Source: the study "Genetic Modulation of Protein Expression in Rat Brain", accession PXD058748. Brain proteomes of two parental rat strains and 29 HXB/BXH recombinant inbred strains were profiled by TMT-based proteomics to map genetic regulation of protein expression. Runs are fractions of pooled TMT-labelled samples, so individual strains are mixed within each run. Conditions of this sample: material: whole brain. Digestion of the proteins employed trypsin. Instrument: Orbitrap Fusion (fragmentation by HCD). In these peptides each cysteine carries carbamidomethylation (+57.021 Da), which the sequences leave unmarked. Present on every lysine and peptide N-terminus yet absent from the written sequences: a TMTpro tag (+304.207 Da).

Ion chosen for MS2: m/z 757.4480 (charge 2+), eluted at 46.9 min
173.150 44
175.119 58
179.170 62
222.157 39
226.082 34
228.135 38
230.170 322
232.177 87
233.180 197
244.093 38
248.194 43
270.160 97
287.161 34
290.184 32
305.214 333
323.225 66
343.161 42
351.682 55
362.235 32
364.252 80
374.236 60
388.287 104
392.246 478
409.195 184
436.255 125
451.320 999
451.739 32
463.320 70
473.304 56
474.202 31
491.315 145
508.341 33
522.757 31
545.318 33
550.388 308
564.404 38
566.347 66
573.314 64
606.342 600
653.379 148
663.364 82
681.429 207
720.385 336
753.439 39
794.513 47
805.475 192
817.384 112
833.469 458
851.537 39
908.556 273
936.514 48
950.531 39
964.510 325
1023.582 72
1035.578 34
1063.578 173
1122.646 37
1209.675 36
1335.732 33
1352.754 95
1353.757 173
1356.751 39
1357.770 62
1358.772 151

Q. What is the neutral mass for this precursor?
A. It comes to 1512.881 Da, via (m/z − 1.00728) × 2.

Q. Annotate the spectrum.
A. 451.320 -> y1 | 550.388 -> y2 | 681.429 -> y3 | 794.513 -> y4 | 851.537 -> y5 | 908.556 -> y6 | 1023.582 -> y7 | 1122.646 -> y8 | 392.246 -> b1 | 491.315 -> b2 | 606.342 -> b3 | 663.364 -> b4 | 720.385 -> b5 | 833.469 -> b6 | 964.510 -> b7 | 1063.578 -> b8 | 473.304 -> b2-H2O | 364.252 -> a1 | 463.320 -> a2 | 805.475 -> a6 | 936.514 -> a7 | 1035.578 -> a8 | 228.135 -> int. GGL | 343.161 -> int. DGGL | 305.214 -> cleaved tag

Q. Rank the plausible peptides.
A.
- SVDGGLMVK, almost certain